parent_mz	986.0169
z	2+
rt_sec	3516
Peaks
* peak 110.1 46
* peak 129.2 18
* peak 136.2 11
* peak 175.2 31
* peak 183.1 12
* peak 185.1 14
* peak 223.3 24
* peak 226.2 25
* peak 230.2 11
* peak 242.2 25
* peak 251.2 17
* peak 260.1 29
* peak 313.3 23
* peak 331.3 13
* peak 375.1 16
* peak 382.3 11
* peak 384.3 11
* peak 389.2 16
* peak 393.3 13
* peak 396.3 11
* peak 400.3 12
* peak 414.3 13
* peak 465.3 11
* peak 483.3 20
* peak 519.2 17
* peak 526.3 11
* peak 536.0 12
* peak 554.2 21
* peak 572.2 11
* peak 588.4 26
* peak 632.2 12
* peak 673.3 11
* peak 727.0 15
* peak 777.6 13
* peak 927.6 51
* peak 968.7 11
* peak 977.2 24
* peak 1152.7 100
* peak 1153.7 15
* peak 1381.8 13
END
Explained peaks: 175.2 = y1; 242.2 = b3-H2O; 260.1 = b3; 313.3 = b4-H2O; 331.3 = b4; 384.3 = y3-H2O; 400.3 = b5-H2O; 519.2 = b6; 572.2 = b7-H2O; 588.4 = y4; 673.3 = b8-H2O; 727.0 = y12 2+; 777.6 = y13 2+; 927.6 = y7; 977.2 = prec-H2O 2+; 1152.7 = y9; 1153.7 = y9 iso1; 1381.8 = y11
Best hit: SATASTATQPKPLEWLNR 0.99
PTMs: none; Calculated monoisotopic mass: 1970.0221 Da; Precursor error: -1.5 ppm; Bond coverage: 9 of 17

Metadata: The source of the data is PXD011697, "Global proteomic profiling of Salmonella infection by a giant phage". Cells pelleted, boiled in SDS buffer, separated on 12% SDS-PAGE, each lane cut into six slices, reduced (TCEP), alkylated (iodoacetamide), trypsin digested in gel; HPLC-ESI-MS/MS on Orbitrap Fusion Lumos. Proteins were cut into peptides with trypsin. Instrument used: Orbitrap Fusion Lumos. Low-resolution MS/MS; allow 0.5 m/z on fragment masses.